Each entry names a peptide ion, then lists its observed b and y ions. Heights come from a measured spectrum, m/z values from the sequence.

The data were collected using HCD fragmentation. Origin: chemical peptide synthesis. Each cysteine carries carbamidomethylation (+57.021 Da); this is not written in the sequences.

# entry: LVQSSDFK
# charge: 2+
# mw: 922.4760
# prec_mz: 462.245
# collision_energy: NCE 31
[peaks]
147.113 712 (y1)
213.160 415 (b2)
294.181 524 (y2)
341.218 65 (b3)
409.208 58 (y3)
496.240 204 (y4)
583.272 501 (y5)
711.331 999 (y6)
810.399 243 (y7)
$$$$

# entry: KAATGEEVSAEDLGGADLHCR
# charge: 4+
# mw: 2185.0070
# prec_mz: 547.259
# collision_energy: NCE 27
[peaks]
175.119 91 (y1)
271.176 29 (b3)
293.150 33 (y4^2)
333.499 19 (y9^3)
335.150 109 (y2)
350.663 27 (y5^2)
372.224 40 (b4)
386.182 21 (y6^2)
393.703 37 (b8^2)
414.693 121 (y7^2)
437.219 96 (b9^2)
438.535 40 (y12^3)
443.203 741 (y8^2)
467.546 49 (y13^3)
472.209 123 (y3)
472.738 18 (b10^2)
499.745 326 (y9^2)
557.259 529 (y10^2)
558.288 292 (b6)
585.293 114 (y4)
594.773 34 (b12^2)
617.962 24 (b19^3)
621.780 581 (y11^2)
639.287 172 (y18^3)
651.315 23 (b13^2)
657.299 444 (y12^2)
687.331 938 (b7)
700.320 122 (y5)
700.815 999 (y13^2)
750.349 125 (y14^2)
771.357 53 (y6)
786.399 322 (b8)
828.378 124 (y7)
873.431 121 (b9)
885.400 312 (y8)
944.468 76 (b10)
998.484 44 (y9)
1073.511 16 (b11)
1113.511 28 (y10)
1188.538 26 (b12)
$$$$

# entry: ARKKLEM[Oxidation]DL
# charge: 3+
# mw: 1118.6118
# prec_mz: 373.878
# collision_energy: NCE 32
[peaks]
132.102 583 (y1)
228.146 281 (b2)
242.671 100 (b4^2)
247.129 118 (y2)
299.213 151 (b5^2)
356.240 377 (b3)
363.735 616 (b6^2)
437.252 313 (b7^2)
484.335 515 (b4)
494.766 999 (b8^2)
597.419 334 (b5)
726.462 363 (b6)
$$$$

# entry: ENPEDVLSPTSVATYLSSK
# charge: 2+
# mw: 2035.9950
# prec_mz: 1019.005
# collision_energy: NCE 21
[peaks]
147.113 47 (y1)
234.145 36 (y2)
244.093 30 (b2)
321.177 112 (y3)
341.146 17 (b3)
434.261 62 (y4)
470.188 39 (b4)
585.215 83 (b5)
597.324 54 (y5)
684.284 398 (b6)
698.372 50 (y6)
769.409 106 (y7)
797.368 501 (b7)
868.477 24 (y8)
884.400 376 (b8)
897.462 999 (y17^2)
954.483 20 (y18^2)
955.509 49 (y9)
1056.557 18 (y10)
1153.610 908 (y11)
1240.642 862 (y12)
1339.638 23 (b13)
1353.726 454 (y13)
1452.794 91 (y14)
1567.821 70 (y15)
1716.833 30 (b16)
$$$$

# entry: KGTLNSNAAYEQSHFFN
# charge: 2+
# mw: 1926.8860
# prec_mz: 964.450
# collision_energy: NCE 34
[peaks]
133.061 125 (y1)
186.124 152 (b2)
280.129 144 (y2)
287.171 221 (b3)
564.257 297 (y4)
601.330 160 (b6)
651.289 285 (y5)
682.826 156 (b13^2)
751.355 999 (b14^2)
824.889 535 (b15^2)
857.448 455 (b9)
898.424 207 (b16^2)
1020.511 397 (b10)
1149.553 334 (b11)
1213.527 205 (y10)
1277.612 280 (b12)
1364.644 300 (b13)
$$$$

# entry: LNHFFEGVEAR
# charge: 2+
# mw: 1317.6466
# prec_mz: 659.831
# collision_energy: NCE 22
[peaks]
175.119 4 (y1)
228.134 12 (b2)
246.156 21 (y2)
365.193 44 (b3)
375.199 7 (y3)
474.267 2 (y4)
512.262 28 (b4)
531.289 23 (y5)
537.256 1 (b9^2)
546.267 154 (y9^2)
603.289 27 (y10^2)
659.330 100 (b5)
660.331 999 (y6)
788.373 10 (b6)
807.400 60 (y7)
845.394 2 (b7)
944.462 4 (b8)
954.468 52 (y8)
1073.505 12 (b9)
1091.527 14 (y9)
1144.542 1 (b10)
$$$$